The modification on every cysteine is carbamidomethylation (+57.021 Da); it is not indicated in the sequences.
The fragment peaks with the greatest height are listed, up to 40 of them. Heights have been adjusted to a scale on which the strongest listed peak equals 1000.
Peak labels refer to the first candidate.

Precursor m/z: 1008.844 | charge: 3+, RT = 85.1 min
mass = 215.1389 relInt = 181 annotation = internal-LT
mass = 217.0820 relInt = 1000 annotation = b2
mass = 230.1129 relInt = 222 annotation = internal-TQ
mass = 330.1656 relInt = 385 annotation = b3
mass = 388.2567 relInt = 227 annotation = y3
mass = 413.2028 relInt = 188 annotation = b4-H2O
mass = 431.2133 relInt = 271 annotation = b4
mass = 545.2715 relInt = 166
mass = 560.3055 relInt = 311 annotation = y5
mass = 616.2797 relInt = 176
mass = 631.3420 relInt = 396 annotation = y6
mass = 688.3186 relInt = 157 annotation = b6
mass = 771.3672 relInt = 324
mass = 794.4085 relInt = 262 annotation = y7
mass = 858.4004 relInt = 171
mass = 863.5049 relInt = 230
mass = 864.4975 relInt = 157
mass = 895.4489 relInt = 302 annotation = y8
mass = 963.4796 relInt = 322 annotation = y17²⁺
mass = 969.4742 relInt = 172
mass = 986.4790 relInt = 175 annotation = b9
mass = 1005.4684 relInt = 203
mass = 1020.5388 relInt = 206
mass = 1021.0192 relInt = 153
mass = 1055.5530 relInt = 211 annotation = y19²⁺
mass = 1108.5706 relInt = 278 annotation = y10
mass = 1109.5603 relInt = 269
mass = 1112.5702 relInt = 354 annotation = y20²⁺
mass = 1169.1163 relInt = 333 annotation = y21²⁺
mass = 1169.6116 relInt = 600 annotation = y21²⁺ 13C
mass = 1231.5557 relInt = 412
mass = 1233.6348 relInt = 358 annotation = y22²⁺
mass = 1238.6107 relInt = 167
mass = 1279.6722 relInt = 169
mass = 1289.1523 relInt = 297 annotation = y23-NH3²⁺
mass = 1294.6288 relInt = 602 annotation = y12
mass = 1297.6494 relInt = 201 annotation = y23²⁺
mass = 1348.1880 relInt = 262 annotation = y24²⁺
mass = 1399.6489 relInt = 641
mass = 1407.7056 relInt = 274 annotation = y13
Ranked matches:
#1 SELTQQ[Deamidated]LNALFQDKLGEVNTYAGDLQK, 95%
#2 SELTQ[Deamidated]QLNALFQDKLGEVNTYAGDLQK, 5%
Same sequence; the site is what is uncertain.
Modifications: deamidation on Q6; Elemental formula: C132H210N34O47; Calculated monoisotopic mass: 3023.5088 Da; Cleavages seen: 17 of 26; Protein: Apolipoprotein A-IV (APOA4, P06727); Location: 52-78; Taxon: Homo sapiens; Neutral mass: 3023.510 Da; Order not shown by the fragments: S1-E2, F11-K14, G16-E17, V18-N19, G23-D24, L25-K27

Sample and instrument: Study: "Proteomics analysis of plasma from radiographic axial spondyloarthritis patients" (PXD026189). The sample comes from Homo sapiens. Conditions of this sample: material: depleted plasma; treatment: adalimumab; clinical group: axial spondyloarthritis, responder. Cleavage enzyme: trypsin. The data come from Q Exactive HF.